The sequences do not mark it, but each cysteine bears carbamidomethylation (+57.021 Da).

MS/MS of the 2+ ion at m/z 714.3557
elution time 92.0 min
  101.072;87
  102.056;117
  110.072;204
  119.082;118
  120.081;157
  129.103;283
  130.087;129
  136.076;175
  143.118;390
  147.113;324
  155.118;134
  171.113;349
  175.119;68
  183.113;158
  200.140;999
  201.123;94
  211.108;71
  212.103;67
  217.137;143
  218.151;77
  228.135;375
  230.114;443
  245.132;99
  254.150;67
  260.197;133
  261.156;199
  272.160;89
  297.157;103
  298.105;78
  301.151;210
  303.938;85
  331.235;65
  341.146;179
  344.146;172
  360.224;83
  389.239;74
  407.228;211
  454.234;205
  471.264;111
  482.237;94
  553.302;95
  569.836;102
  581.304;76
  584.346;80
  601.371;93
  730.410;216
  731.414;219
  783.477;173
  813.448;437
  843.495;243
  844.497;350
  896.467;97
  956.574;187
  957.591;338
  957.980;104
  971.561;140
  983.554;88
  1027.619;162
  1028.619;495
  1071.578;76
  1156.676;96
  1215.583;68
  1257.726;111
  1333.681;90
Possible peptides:
1. EGEEGSTFFILAK 90%
Modified residues: none | Theoretical neutral mass: 1426.6980 Da | Bonds covered: 4 of 12 | Source protein: cGMP-dependent protein kinase 2 (Prkg2, Q61410) | Position in protein: 316-328 | Precursor neutral mass: 1426.697 Da | Order not fixed by the main ion series: E1-E4, G5-I10
Ion assignments:
- y2-H2O+, 200.140
- y1+, 147.113
- y1-H2O+, 129.103
- imm(F), 120.081
- y1-NH3+, 130.087
- a1+, 102.056
- y2-NH3+, 201.123
- y9+, 983.554
- b3-H2O+, 298.105
- y2+, 218.151
- y3+, 331.235
Likely interfering peptide: AVTQALLNNLEIK, 2+, precursor 713.92. Ions: b2+ 171.113, y2+ 260.197, b3+ 272.160, y3+ 389.239, y6+ 730.410, y7+ 843.495, y8+ 956.574, y9+ 1027.619

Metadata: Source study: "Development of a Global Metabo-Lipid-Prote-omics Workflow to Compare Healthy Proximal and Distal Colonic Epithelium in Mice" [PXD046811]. This one is from Mus musculus. Sample conditions: genotype: wild type; health: healthy. Enzyme: trypsin. Spectra from Q Exactive HF-X, fragmentation method HCD.